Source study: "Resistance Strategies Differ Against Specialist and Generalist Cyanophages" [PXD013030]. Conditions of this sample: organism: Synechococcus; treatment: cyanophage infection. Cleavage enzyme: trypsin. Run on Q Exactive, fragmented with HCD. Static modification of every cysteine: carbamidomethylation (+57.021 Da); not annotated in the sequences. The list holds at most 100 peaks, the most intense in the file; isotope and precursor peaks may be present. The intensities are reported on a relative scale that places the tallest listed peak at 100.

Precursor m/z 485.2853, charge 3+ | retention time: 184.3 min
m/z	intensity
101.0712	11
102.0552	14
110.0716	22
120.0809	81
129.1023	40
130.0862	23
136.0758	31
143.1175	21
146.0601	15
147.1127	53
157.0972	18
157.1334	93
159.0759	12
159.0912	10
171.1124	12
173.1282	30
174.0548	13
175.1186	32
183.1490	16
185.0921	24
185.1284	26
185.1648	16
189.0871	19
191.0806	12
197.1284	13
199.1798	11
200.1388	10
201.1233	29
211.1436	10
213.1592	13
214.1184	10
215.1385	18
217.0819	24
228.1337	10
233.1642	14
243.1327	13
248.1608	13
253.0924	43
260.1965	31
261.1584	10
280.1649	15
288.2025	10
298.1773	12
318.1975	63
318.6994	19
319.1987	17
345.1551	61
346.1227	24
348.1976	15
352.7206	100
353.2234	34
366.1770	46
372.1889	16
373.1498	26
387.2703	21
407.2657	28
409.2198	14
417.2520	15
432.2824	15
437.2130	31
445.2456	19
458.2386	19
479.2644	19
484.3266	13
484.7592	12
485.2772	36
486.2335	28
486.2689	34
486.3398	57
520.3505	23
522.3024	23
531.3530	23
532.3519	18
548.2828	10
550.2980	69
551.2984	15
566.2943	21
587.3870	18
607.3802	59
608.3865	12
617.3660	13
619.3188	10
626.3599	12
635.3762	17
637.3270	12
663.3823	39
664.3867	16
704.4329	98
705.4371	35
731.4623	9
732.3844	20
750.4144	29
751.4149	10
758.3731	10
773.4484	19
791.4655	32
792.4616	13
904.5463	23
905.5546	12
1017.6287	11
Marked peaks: y(1)+ +K = 147.1127; y(2)+ +L = 260.1965; y(3)+ +F = 407.2657; y(4)+ +L = 520.3505; y(5)+ +S = 607.3802; y(6)+ +P = 704.4329; y(6)++ = 352.7206; y(7)+ +S = 791.4655; y(8)+ +L = 904.5463; y(9)+ +L = 1017.6287; b(2)+ +AI = 185.1284; b(4)+ +DH = 437.2130; b(5)+ +L = 550.2980; b(6)+ +L = 663.3823; b(7)+ +S = 750.4144; y(1)-H2O+ = 129.1023; y(1)-NH3+ = 130.0862; y(7)-H2O+ = 773.4484; y(11)-H2O++ = 626.3599; a(2)+ = 157.1334; a(4)+ = 409.2198; a(5)+ = 522.3024; internal-SP-CO = 157.0972; internal-LS-CO = 173.1282; internal-SP = 185.0921; internal-LS = 201.1233; internal-LF-CO = 233.1642; internal-DH = 253.0924; internal-LF = 261.1584; internal-LSP-H2O = 280.1649; internal-LSP = 298.1773; internal-IDH = 366.1770; internal-PSLF = 445.2456; internal-IDHL = 479.2644; imm. H = 110.0716; imm. F = 120.0809; y(6)++ M+1 = 353.2234; b(5)+ M+1 = 551.2984; y(5)+ M+1 = 608.3865; b(6)+ M+1 = 664.3867; y(6)+ M+1 = 705.4371; b(7)+ M+1 = 751.4149; y(7)+ M+1 = 792.4616; y(8)+ M+1 = 905.5546
First choice: AIDHLLSPSLFLK - 99%
Molecular formula: C69H112N16O18; Precursor mass error: +0.0 ppm; Backbone bonds with an ion: 10 of 12; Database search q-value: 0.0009; Observed mass: 1452.834 Da; Stretches of unproven order: A1-I2, D3-H4